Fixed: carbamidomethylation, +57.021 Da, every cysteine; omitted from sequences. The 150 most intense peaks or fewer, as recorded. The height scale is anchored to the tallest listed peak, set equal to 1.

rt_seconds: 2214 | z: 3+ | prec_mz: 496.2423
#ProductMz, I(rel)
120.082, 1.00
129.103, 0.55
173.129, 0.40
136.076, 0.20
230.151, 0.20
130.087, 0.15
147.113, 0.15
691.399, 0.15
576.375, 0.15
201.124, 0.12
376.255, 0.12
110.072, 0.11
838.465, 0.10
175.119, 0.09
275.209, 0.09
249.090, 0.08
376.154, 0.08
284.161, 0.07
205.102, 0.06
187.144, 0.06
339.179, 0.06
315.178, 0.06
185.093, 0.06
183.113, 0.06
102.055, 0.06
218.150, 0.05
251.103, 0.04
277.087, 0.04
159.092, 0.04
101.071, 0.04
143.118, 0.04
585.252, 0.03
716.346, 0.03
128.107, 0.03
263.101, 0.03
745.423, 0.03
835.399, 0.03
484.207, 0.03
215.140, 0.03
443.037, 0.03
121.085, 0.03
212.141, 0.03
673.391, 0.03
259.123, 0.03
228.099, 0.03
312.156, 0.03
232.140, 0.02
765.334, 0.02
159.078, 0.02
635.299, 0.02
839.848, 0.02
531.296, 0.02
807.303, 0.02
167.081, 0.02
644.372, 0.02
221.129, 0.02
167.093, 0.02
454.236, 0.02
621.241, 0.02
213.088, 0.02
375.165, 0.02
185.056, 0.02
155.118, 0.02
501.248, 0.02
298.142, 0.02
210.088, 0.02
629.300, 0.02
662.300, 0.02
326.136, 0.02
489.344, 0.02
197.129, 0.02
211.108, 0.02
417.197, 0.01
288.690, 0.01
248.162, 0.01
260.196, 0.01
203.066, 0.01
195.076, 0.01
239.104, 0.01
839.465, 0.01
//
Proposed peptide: M[Oxidation]EVDGTFDSLTKK (0.99)
Molecular formula: C63H103N15O24S; Intensity explained: 53%; Bond coverage: 9 of 12; Protein: Small ribosomal subunit protein uS2 (rpsB, A0A0B7GX46); Protein positions: 120-132
Matched peaks: 102.055 [imm. E] | 120.082 [imm. F] | 121.085 [imm. F 13C] | 129.103 [y1-H2O] | 130.087 [y1-NH3] | 147.113 [y1] | 213.088 [b2-CH4SO] | 249.090 [a2] | 275.209 [y2] | 277.087 [b2] | 288.690 [y5²⁺] | 312.156 [b3-CH4SO] | 376.154 [b3] | 376.255 [y3] | 417.197 [internal DSLT] | 484.207 [b5-CH4SO] | 489.344 [y4] | 576.375 [y5] | 585.252 [b6-CH4SO] | 662.300 [b12-NH3²⁺] | 673.391 [y6-H2O] | 691.399 [y6] | 838.465 [y7] | 839.465 [y7 13C]

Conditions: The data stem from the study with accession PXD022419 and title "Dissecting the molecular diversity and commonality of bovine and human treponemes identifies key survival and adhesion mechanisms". Experimental condition: material: cell pellet. The digesting enzyme was trypsin. The instrument in this experiment was Q Exactive.